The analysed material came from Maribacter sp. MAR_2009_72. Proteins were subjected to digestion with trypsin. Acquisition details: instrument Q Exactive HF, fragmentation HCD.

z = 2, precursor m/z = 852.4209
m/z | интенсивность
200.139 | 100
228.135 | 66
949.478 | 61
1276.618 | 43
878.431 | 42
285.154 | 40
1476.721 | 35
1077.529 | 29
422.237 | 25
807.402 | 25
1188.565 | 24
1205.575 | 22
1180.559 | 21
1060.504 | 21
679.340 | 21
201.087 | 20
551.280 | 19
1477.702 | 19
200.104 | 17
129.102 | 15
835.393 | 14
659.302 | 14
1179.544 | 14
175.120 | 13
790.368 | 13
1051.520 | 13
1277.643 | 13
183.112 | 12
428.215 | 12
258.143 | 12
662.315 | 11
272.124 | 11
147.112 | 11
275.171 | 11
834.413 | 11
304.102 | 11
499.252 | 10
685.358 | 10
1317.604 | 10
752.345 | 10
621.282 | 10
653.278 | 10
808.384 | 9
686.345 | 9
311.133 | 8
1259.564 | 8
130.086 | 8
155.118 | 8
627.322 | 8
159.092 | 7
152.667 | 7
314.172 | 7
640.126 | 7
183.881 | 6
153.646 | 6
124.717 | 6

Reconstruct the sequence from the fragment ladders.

The 2+ precursor at m/z 852.4209 corresponds to a neutral mass of 1702.827 Da.

y ions: C-terminus first, starting mass water plus a proton (19.018):
y1 147.112: +128.094 = K
y2 275.171: +128.059 = Q
y3 422.237: +147.066 = F
y4 551.280: +129.043 = E
y5 679.340: +128.060 = Q
y6 807.402: +128.062 = Q
y7 878.431: +71.029 = A
y8 949.478: +71.047 = A
y9 1077.529: +128.051 = Q
y10 1205.575: +128.046 = Q
y11 1276.618: +71.043 = A
Subtracting the last y ion from MH+: 427.22 = an unassigned stretch

The b ladder begins at 1.007 (a proton) and is read from the N-terminus:
b2 228.135: +227.128 = a gap that could be A + R, or L/I + N, or Q + V
b3 285.154: +57.019 = G
b4 428.215: +143.061 = E(+14.02)
b5 499.252: +71.037 = A

The steps fix [227.128 Da]GE[Methyl]AQQAAQQEFQK, where a mass stands for residues that they leave open.

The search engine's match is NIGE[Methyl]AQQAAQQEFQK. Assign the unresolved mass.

Gap 227.128 -> NI (227.127)
The peptide's calculated mass is 1702.827 Da.

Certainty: good
Fragment annotation: y1-H2O = 129.10; y1-NH3 = 130.09; y1 = 147.11; internal-AQ = 200.10; a2 = 200.14; internal-GE[Methyl] = 201.09; b2 = 228.14; y2-NH3 = 258.14; internal-GE[Methyl]A = 272.12; y2 = 275.17; b3 = 285.15; internal-IGE[Methyl] = 314.17; y3 = 422.24; b4 = 428.22; b5 = 499.25; y4 = 551.28; y5-NH3 = 662.32; y5 = 679.34; y6-NH3 = 790.37; y6 = 807.40; b8-H2O = 808.38; y7 = 878.43; y8 = 949.48; y9-NH3 = 1060.50; y9 = 1077.53; y10-NH3 = 1188.57; y10 = 1205.58; y11 = 1276.62; y13 = 1476.72